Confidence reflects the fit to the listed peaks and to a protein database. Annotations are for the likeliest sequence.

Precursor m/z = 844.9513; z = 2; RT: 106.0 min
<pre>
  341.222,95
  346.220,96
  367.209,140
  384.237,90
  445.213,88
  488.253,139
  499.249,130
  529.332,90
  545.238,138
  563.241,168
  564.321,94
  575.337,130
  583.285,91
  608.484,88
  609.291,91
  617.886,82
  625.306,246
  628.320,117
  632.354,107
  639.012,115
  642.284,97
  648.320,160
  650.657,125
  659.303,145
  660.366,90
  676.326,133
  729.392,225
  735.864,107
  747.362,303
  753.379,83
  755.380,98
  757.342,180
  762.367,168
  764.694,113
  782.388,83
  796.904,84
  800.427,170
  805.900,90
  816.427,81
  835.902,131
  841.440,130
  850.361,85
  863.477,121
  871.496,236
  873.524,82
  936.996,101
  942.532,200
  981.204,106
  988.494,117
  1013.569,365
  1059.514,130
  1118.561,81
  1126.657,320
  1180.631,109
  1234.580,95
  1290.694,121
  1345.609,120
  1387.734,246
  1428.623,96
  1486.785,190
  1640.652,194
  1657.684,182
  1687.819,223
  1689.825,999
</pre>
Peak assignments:
871.50  y8
942.53  y9
1013.57  y10
1126.66  y11
563.24  b5
676.33  b6
747.36  b7
499.25  b5-CH4SO
545.24  b5-H2O
659.30  b6-NH3
Ranking:
1) NTM[+15.9949]SLLAANN[+0.9840]LLAGLR | 20%
2) NTM[+15.9949]SLLAAN[+0.9840]NLLAGLR | 20%
These differ only in where the modification sits.

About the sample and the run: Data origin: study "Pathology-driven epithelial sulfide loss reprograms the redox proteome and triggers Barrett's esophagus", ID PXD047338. The origin of the sample is Homo sapiens. Experimental condition: material: esophageal biopsy. The protease used was trypsin. Mass spectrometer used: timsTOF Pro 2.